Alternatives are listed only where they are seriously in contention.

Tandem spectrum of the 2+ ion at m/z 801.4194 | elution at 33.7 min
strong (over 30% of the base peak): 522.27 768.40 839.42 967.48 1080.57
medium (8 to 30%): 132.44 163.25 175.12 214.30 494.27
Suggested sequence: VDVAHLQAHAAQWR 90%
Modifications: none
Calculated monoisotopic mass: 1600.8223 Da
Mass error: +1.2 ppm
Intensity explained: 81%
Cleavages seen: 5 of 13
Observed mass: 1600.824 Da
Stretches of unproven order: V1-H5, H9-W13
Peak annotations: 175.12 (y1+); 494.27 (a5+); 522.27 (b5+); 768.40 (y6+); 839.42 (y7+); 967.48 (y8+); 1080.57 (y9+)

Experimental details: The sample is from Microbacterium sp. Recorded for this sample: strain: HG3. Peptides were produced with trypsin as the protease. The data come from Q Exactive HF.